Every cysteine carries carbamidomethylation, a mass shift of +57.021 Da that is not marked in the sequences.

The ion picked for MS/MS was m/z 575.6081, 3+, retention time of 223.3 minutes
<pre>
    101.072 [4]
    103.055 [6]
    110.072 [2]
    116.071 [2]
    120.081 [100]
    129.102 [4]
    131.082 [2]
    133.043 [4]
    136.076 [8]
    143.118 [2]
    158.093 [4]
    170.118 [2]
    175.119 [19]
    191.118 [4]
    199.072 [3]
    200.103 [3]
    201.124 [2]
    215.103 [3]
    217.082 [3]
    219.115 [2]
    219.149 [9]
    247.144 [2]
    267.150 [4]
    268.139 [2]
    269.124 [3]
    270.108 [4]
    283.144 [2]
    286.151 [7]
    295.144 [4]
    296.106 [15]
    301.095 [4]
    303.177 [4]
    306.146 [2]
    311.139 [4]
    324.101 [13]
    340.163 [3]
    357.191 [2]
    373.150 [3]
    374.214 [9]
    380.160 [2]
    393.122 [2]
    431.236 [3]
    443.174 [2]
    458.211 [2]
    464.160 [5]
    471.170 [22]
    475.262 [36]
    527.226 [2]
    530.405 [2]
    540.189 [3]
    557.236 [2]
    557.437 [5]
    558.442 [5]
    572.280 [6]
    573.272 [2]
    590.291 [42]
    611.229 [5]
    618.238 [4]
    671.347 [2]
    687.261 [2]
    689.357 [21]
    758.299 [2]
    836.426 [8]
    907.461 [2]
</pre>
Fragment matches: imm(Q) = 101.072; imm(F) = 120.081; a1 = 133.043; imm(Y) = 136.076; y1-NH3 = 158.093; y1 = 175.119; int DT-H2O = 199.072; int AQ = 200.103; int LS = 201.124; int VD = 215.103; int DT = 217.082; int FV-CO = 219.149; int FV = 247.144; int FF-CO = 267.150; int YF-CO = 283.144; y2-NH3 = 286.151; int FF = 295.144; a2 = 296.106; y2 = 303.177; int SAF = 306.146; int YF = 311.139; b2 = 324.101; y3-NH3 = 357.191; y3 = 374.214; a3 = 443.174; b3 = 471.170; y4 = 475.262; y5-H2O = 572.280; y5 = 590.291; b4 = 618.238; y6-H2O = 671.347; y6 = 689.357; y7 = 836.426; y8 = 907.461
Assignment: CYFFLSAFVDTAQR
How sure: 99%
Mods: only the fixed ones
Formula: C80H113N19O22S
Monoisotopic mass: 1723.8028 Da
Backbone bonds with an ion: 11 of 13
Protein: Bleomycin hydrolase (BLMH, Q13867)
Location: 111-124
Residues whose order the peaks leave open: C1-Y2, L5-S6

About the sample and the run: Taxonomy: Homo sapiens. Conditions of this sample: strain: HUVEC (primary human umbilical vein endothelial cells); material: endothelial cells; treatment: interleukin 1-beta; extract: cytoplasmic fraction; method: Q Exactive, data-dependent acquisition, label-free. Enzymatic digestion was performed using trypsin. Fragment ions were generated by HCD.